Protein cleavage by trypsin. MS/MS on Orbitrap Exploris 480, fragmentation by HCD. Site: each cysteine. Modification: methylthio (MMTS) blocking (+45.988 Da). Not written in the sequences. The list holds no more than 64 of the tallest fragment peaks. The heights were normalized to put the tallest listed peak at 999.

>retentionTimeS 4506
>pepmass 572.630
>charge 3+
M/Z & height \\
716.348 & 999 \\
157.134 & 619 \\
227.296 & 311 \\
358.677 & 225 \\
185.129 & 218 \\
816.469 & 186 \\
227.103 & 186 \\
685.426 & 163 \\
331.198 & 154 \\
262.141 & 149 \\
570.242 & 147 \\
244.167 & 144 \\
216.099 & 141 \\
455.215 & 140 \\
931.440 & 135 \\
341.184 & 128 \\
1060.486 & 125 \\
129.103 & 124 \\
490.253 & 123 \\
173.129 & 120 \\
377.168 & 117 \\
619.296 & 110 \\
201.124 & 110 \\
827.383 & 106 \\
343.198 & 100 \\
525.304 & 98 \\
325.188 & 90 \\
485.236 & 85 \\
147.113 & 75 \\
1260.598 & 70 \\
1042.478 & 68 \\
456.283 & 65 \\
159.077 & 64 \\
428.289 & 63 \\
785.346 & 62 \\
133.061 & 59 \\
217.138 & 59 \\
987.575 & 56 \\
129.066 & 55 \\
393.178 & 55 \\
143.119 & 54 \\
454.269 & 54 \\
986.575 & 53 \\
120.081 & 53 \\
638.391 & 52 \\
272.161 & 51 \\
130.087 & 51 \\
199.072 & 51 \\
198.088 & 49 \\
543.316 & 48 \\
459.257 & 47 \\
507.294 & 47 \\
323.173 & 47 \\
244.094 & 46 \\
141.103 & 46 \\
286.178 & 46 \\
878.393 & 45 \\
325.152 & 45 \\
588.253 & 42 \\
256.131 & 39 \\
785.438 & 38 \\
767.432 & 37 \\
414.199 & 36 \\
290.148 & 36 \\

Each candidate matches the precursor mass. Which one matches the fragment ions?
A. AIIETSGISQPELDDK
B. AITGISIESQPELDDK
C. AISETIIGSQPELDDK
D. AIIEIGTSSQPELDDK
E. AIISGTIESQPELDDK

Selected: B, AITGISIESQPELDDK. The matched b and y ions number 10 for A, 16 for B, 11 for C, 10 for D and 12 for E.

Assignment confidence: 0.99
Interpreted peaks: {"y1": 147.113, "y2": 262.141, "y3": 377.168, "y4": 490.253, "y5": 619.296, "y6": 716.348, "y6^2": 358.677, "y8": 931.440, "y9": 1060.486, "y11": 1260.598, "b2": 185.129, "b3": 286.178, "b4": 343.198, "b5": 456.283, "b6": 543.316, "b8": 785.438, "y1-18": 129.103, "y1-17": 130.087, "y7-17": 827.383, "y9-18": 1042.478, "b4-18": 325.188, "b6-18": 525.304, "b7-18": 638.391, "b8-18": 767.432, "a2": 157.134, "a5": 428.289, "internal-TG": 159.077, "internal-IS-28": 173.129, "internal-SQ-18": 198.088, "internal-IS": 201.124, "internal-SQ": 216.099, "internal-PE": 227.103, "internal-ITG": 272.161, "internal-PELD": 455.215, "internal-PELDD": 570.242}